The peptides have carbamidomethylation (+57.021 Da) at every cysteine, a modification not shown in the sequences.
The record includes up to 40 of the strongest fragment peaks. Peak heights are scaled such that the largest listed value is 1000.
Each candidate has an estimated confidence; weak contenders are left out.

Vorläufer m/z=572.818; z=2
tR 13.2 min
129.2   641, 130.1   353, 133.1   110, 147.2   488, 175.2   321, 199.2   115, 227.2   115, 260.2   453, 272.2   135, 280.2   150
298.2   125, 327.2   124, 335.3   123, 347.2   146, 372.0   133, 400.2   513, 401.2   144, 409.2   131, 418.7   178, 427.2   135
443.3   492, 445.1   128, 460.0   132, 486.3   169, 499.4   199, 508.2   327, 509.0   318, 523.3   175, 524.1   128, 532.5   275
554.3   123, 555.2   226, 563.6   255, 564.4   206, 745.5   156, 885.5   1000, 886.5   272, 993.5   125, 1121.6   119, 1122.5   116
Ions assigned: 147.2 -> y1 +K | 260.2 -> y2 +L | 347.2 -> y3 +S | 886.5 -> y9 | 508.2 -> y10^2+ +E | 486.3 -> b4 | 885.5 -> b9 | 443.3 -> b9^2+ | 129.2 -> y1-H2O | 499.4 -> y10-H2O^2+
Proposed peptide: EEARLGAASLK (likely); or EAERASIQIK (long shot)
Precursor neutral mass: 1143.621 Da

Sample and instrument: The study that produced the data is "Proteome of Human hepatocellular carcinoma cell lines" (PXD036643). Sample source (organism): Homo sapiens. Protease for the digest: trypsin. Instrument: Q Exactive HF (fragmentation by HCD). Fragment m/z values are accurate only to about 0.5.